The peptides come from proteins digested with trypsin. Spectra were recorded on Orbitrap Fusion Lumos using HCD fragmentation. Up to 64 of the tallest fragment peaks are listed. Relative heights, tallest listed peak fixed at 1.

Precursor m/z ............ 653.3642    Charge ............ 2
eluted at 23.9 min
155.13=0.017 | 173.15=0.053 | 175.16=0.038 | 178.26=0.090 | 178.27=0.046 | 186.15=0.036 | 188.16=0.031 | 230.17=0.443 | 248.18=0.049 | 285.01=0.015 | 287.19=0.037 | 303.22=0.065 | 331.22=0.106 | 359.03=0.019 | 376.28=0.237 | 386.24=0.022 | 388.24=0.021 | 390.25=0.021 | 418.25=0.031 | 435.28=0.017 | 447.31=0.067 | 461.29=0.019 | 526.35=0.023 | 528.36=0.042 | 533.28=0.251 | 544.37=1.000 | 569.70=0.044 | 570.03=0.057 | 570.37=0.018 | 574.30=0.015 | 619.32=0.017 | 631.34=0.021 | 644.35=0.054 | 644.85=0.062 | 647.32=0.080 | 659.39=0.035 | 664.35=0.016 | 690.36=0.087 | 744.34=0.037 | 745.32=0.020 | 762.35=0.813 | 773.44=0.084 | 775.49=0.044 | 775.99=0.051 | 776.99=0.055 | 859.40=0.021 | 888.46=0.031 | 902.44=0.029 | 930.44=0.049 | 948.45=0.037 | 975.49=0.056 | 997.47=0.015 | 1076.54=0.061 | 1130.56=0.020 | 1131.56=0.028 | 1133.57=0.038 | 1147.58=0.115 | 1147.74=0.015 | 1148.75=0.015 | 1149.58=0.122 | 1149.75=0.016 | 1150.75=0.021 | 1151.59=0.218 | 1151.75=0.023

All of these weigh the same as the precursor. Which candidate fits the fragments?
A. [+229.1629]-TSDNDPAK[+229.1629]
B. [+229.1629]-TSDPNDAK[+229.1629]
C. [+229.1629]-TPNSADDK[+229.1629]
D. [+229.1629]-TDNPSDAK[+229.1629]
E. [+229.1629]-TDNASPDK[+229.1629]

Final answer: A, [+229.1629]-TSDNDPAK[+229.1629].

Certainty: highly likely
Fragment assignments: 230.17 whole tag, 303.22 a1, 331.22 b1, 376.28 y1, 418.25 b2, 447.31 y2, 526.35 y3-H2O, 533.28 b3, 544.37 y3, 619.32 a4, 644.35 parent-H2O++, 644.85 parent-NH3++, 647.32 b4, 659.39 y4, 744.34 b5-H2O, 745.32 b5-NH3, 762.35 b5, 773.44 y5, 859.40 b6, 888.46 y6, 902.44 a7, 930.44 b7, 975.49 y7